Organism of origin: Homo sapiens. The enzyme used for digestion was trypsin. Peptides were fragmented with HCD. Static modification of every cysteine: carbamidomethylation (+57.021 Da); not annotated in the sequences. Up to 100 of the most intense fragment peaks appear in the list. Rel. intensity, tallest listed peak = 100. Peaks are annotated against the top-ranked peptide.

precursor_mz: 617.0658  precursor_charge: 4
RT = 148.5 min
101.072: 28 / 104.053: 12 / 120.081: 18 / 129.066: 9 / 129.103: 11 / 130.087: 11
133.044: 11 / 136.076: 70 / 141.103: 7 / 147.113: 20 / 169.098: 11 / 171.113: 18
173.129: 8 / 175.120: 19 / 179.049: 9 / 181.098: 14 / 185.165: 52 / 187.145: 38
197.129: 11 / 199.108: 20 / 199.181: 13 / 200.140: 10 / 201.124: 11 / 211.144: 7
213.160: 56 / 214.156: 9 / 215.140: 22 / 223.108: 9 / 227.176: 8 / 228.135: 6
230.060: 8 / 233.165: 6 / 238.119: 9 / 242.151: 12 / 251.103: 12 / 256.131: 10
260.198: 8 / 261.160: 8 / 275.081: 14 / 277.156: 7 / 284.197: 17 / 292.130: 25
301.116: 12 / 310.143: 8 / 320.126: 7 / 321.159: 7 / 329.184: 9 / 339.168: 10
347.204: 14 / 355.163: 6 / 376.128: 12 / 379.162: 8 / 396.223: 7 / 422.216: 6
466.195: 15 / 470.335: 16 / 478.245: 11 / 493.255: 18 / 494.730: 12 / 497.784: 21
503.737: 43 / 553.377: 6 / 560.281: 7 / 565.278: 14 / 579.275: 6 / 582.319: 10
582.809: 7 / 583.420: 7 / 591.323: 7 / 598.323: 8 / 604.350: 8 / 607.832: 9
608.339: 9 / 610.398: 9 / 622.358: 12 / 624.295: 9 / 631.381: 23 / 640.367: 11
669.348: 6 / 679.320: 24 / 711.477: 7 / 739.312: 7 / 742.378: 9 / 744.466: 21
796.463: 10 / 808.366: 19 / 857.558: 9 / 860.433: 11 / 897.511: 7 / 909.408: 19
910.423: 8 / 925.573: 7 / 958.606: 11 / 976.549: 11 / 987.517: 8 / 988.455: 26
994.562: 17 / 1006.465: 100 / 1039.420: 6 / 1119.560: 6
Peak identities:
y1 +R: 175.120
y3 +TA: 347.204
y4 +M: 478.245
y5 +S: 565.278
y6 +N: 679.320
y7 +E: 808.366
y8 +T: 909.408
y9 +P: 1006.465
y9++: 503.737
y10 +I: 1119.560
y10++: 560.281
b2 +VL: 213.160
b3 +A: 284.197
b7: 640.367
y9-H2O: 988.455
y9-H2O++: 494.730
b7-H2O: 622.358
a2: 185.165
internal PAS-H2O: 238.119
internal PAS: 256.131
internal SMT: 320.126
internal LQS: 329.184
internal SYQ: 379.162
internal QSSY: 466.195
internal PASTLQ: 598.323
imm. Q: 101.072
imm. M: 104.053
imm. Y: 136.076
Peptide candidates: {"VLAPASTLQSSYQIPTENSMTAR": "99%"}
Modified residues: none; Error: +3.0 ppm; Bond coverage: 12 of 22; Species: Homo sapiens